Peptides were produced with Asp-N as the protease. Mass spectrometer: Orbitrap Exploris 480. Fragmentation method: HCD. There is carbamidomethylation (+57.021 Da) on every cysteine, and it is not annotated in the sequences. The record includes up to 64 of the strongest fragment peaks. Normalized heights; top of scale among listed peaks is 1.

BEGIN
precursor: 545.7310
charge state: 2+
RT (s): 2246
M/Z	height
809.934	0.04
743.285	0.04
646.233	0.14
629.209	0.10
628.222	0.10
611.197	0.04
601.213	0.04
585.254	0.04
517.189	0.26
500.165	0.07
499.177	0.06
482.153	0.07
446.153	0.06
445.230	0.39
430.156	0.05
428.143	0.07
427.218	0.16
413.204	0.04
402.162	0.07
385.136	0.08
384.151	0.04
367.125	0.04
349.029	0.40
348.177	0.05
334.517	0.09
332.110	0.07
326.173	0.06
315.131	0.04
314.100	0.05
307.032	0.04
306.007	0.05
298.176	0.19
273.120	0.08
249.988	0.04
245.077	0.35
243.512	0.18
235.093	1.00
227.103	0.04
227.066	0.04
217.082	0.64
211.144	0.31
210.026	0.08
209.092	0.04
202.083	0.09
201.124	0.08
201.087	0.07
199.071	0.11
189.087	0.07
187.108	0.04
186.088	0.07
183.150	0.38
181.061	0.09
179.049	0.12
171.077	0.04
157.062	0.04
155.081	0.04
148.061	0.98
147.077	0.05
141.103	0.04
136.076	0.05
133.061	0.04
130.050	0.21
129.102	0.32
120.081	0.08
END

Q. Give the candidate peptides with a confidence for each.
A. DESNAEPLSE (confidence 99%)

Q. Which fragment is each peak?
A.
y1-H2O 130.050
y1 148.061
int PL-CO 183.150
int NA 186.088
int AE 201.087
int LS 201.124
int SN 202.083
int EP-H2O 209.092
int PL 211.144
a2 217.082
b2-H2O 227.066
int EP 227.103
y2 235.093
b2 245.077
int SNA 273.120
int PLS 298.176
b3-H2O 314.100
int NAE 315.131
b3 332.110
y3 348.177
int ESNA 402.162
y4-H2O 427.218
b4-H2O 428.143
y4 445.230
b4 446.153
b5-H2O 499.177
b5-NH3 500.165
b5 517.189
b6-H2O 628.222
b6-NH3 629.209
b6 646.233
b7 743.285

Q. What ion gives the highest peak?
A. The ion y2 accounts for m/z 235.093: the last 2 residues (SE), charge 1+.

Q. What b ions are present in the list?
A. b2, b3, b4, b5, b6 and b7.